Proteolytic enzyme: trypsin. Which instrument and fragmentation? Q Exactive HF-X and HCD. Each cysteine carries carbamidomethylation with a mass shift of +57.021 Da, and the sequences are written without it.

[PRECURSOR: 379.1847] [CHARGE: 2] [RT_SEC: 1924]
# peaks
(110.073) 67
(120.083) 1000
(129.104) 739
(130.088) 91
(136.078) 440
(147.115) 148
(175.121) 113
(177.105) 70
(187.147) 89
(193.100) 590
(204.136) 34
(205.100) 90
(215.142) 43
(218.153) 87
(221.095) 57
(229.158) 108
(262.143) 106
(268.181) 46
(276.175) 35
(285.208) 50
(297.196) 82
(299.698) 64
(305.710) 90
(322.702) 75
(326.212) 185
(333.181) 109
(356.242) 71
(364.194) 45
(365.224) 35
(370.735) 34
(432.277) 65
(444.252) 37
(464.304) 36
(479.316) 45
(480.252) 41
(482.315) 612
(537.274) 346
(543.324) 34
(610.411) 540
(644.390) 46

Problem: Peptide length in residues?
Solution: Number of residues: 7.

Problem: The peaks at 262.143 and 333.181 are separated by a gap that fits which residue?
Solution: The gap amounts to 71.038; the matching residue is alanine (A) at residue mass 71.037.

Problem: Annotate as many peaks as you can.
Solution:
- 120.083: imm F
- 129.104: y1-H2O
- 130.088: y1-NH3
- 136.078: imm Y
- 147.115: y1
- 177.105: int. GF-CO
- 193.100: a2
- 205.100: int. GF
- 221.095: b2
- 262.143: y2
- 333.181: y3
- 480.252: y4
- 537.274: y5

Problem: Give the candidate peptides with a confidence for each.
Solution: GYGFADK
Assignment confidence: 99%

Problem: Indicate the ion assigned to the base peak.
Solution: m/z 120.083 is labelled imm F, which refers to the immonium ion of phenylalanine.

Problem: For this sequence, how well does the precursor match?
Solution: With a calculated m/z of 379.1794, the error comes to +14.0 ppm.

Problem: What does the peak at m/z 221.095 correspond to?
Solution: The signal at m/z 221.095 is annotated b2: the first 2 residues (GY), charge 1+.

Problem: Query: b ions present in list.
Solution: b2.